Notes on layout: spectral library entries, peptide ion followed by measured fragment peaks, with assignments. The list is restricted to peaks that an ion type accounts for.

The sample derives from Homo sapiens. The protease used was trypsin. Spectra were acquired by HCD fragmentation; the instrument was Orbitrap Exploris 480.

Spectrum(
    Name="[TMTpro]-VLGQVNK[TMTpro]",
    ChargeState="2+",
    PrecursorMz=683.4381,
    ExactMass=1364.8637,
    mz_array=[299.171,305.214,376.287,404.282,451.319,489.371,517.366,548.335,565.361,574.387,664.430,674.452,674.925,685.419,702.445,773.518,775.462,792.488,801.513,832.487,849.509,915.556,945.565,962.593],
    intensity_array=[5,58,45,100,47,4,42,5,51,19,35,14,11,8,59,7,5,13,37,5,54,25,5,59],
    ion=["int LGQ","cleaved tag","a1","b1","y1","a2","b2","y2-NH3","y2","b3","y3","a4","prec-NH3++","b4-NH3","b4","a5","y4-NH3","y4","b5","y5-NH3","y5","b6","y6-NH3","y6"]
)
How sure: confident

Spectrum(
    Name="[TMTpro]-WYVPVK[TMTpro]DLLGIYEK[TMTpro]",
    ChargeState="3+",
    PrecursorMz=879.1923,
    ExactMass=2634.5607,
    mz_array=[136.076,159.091,305.214,451.319,491.293,562.351,580.362,654.356,743.424,748.941,753.426,805.482,890.534,913.529,942.078,1026.611],
    intensity_array=[58,31,56,100,15,9,8,28,19,19,39,16,13,25,17,8],
    ion=["imm. Y","imm. W","cleaved tag","y1","b1","y2-H2O","y2","b2","y3","b7++","b3","b8++","b10++","y5","y11++","y6"]
)
How sure: confident

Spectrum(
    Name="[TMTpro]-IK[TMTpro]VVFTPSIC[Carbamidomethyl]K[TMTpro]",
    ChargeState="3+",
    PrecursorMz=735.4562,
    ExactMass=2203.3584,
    mz_array=[120.081,305.214,390.303,418.297,425.802,451.319,475.339,524.871,598.405,611.349,648.929,724.432,811.466,908.520,1009.559,1156.639],
    intensity_array=[64,83,17,48,20,100,22,35,28,45,22,11,18,29,17,13],
    ion=["imm. F","cleaved tag","a1","b1","b2++","y1","b3++","b4++","b5++","y2","b6++","y3","y4","y5","y6","y7"]
)
How sure: confident

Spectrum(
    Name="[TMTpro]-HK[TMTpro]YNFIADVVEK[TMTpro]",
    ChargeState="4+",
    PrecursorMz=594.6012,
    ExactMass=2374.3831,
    mz_array=[110.071,120.080,136.075,201.123,221.640,229.118,281.679,292.196,305.214,346.550,384.565,433.587,437.790,442.272,451.319,471.282,519.322,533.303,562.349,576.343,580.361,649.877,679.429,706.419,741.939,742.439,778.499,799.451,848.986,893.524,964.561],
    intensity_array=[8,43,15,9,11,6,10,9,25,8,85,57,34,8,75,8,21,24,22,64,100,66,50,20,8,9,6,95,6,5,5],
    ion=["imm. H","imm. F","imm. Y","int VE-CO","b1++","int VE","y2-H2O++","b2+++","cleaved tag","b3+++","b4+++","b5+++","b2++","b1","y1","b6+++","b3++","b8+++","y2-H2O","b4++","y2","b5++","y3","b6++","b7++","b7++ iso1","y4","b8++","b9++","y5","y6"]
)
How sure: confident